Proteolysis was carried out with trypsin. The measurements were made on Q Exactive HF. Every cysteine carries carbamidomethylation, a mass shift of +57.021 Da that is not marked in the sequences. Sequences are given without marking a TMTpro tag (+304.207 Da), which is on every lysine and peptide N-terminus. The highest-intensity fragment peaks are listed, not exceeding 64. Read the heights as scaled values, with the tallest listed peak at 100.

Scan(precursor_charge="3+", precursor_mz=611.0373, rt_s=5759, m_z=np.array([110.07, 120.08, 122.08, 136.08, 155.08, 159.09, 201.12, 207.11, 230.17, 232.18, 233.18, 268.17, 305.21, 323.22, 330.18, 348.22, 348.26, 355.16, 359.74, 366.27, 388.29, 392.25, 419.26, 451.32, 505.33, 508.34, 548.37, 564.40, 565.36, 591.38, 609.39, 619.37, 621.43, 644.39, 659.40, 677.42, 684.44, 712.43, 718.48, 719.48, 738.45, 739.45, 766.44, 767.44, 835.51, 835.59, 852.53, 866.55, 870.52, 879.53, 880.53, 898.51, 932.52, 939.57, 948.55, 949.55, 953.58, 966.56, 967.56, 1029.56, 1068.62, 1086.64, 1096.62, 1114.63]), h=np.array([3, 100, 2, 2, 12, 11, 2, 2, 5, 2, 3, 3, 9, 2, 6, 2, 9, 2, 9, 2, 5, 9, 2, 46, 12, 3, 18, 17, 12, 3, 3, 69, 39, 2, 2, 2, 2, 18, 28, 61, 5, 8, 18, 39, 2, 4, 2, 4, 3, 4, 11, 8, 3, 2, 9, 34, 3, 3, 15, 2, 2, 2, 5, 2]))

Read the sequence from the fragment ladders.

Given a precursor m/z of 611.0373 and a charge of 3+, the neutral mass equals 1830.090 Da.

From a start of water plus a proton (19.018), the y ions read from the C-terminal end:
y1 451.32: +432.30 = K(+304.21)
y2 564.40: +113.08 = L/I
y3 621.43: +57.03 = G
y4 718.48: +97.05 = P
From: last y ion; to: whole peptide (MH+); difference: 1112.62 = an unresolved gap

Reading the b ions from the N-terminus, with a proton (1.007) as the start:
b1 392.25: +391.24 = S with the terminal +304.21
b2 505.33: +113.08 = L/I
b3 619.37: +114.04 = N
b4 766.44: +147.07 = F
b5 879.53: +113.09 = L/I
b6 966.56: +87.03 = S

Across the two ladders, b 966.56 to the complement of y 718.48: 147.06 = F

Matched peptide: SLNFLSFPGLK. Calculated mass: 1830.090 Da. The ladders do not distinguish L from I.

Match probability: 0.99
Peak labels:
120.08 imm(F)
155.08 int. PG
201.12 int. LS
268.17 int. PGL
305.21 intact tag
359.74 y4^2
392.25 b1
451.32 y1
505.33 b2
564.40 y2
591.38 a3
619.37 b3
621.43 y3
718.48 y4
738.45 a4
766.44 b4
879.53 b5
948.55 b6-18
966.56 b6